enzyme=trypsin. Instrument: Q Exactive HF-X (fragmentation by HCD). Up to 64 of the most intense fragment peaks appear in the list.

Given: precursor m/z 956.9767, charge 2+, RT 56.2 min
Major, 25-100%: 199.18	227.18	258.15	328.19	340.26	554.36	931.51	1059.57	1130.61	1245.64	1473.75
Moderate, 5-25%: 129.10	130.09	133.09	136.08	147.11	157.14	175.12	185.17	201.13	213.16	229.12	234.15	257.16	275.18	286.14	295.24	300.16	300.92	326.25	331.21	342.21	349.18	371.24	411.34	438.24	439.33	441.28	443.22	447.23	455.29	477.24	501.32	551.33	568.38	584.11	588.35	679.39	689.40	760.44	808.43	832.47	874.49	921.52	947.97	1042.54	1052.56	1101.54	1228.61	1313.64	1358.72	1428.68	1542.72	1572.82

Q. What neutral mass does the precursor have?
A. 1911.939 Da, found by subtracting 1.00728 from the m/z and multiplying the difference by 2.

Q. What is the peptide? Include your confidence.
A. SGLLNDNM[Oxidation]MLEQLYQK (0.95)

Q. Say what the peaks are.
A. 129.10 [y1-H2O+], 130.09 [y1-NH3+], 136.08 [imm. Y], 147.11 [y1+], 257.16 [y2-H2O+], 258.15 [b3+], 275.18 [y2+], 438.24 [y3+], 551.33 [y4+], 679.39 [y5+], 808.43 [y6+], 921.52 [y7+], 947.97 [precursor-H2O++], 1052.56 [y8+], 1313.64 [y10+], 1428.68 [y11+], 1542.72 [y12+]
Probable co-eluting peptide: ILLVDIDAQGNATSGLGVR, 2+, precursor 956.54. Ions: 175.12 [y1+], 227.18 [b2+], 331.21 [y3+], 340.26 [b3+], 439.33 [b4+], 501.32 [y5+], 554.36 [b5+], 588.35 [y6+], 689.40 [y7+], 760.44 [y8+], 874.49 [y9+], 931.51 [y10+], 1059.57 [y11+], 1130.61 [y12+], 1245.64 [y13+], 1358.72 [y14+], 1473.75 [y15+], 1572.82 [y16+]